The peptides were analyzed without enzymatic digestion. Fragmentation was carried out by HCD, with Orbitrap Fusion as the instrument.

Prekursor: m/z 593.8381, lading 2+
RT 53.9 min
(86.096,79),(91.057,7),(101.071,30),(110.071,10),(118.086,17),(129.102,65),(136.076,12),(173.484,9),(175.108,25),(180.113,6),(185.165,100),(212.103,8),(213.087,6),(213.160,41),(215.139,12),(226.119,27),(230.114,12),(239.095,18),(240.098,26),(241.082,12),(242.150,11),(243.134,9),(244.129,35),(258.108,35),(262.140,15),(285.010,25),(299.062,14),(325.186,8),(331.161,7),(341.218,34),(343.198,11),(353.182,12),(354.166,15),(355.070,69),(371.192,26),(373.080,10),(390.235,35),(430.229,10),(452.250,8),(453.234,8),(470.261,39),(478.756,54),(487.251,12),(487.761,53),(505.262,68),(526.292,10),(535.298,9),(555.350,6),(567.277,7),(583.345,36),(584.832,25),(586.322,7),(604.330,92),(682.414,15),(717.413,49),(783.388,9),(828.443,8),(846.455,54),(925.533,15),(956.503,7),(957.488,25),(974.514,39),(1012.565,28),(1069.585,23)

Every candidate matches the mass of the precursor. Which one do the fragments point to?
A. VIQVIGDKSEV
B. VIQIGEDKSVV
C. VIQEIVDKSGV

Answer: C
Matched b and y ions by option: 8 for A, 8 for B and 19 for C.

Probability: 99%
Fragment assignments: [(86.096, "Imm-L/I"), (101.071, "Imm-Q"), (118.086, "y_1"), (175.108, "y_2"), (185.165, "a_2"), (213.160, "b_2"), (215.139, "internal EI-CO"), (230.114, "internal QE-CO"), (240.098, "internal QE-H2O"), (242.150, "internal IQ"), (243.134, "internal EI"), (244.129, "y_3-H2O"), (258.108, "internal QE"), (262.140, "y_3"), (331.161, "internal DKS"), (341.218, "b_3"), (343.198, "internal VDK"), (353.182, "internal IQE-H2O"), (371.192, "internal IQE"), (390.235, "y_4"), (430.229, "internal VDKS"), (452.250, "b_4-H2O"), (453.234, "b_4-NH3"), (470.261, "b_4"), (478.756, "y_9-H2O++"), (487.251, "y_5-H2O"), (487.761, "y_9++"), (505.262, "y_5"), (526.292, "b_10-H2O++"), (535.298, "b_10++"), (555.350, "a_5"), (583.345, "b_5"), (584.832, "parent-H2O++"), (586.322, "y_6-H2O"), (604.330, "y_6"), (682.414, "b_6"), (717.413, "y_7"), (828.443, "y_8-H2O"), (846.455, "y_8"), (925.533, "b_8"), (956.503, "y_9-H2O"), (957.488, "y_9-NH3"), (974.514, "y_9"), (1012.565, "b_9"), (1069.585, "b_10")]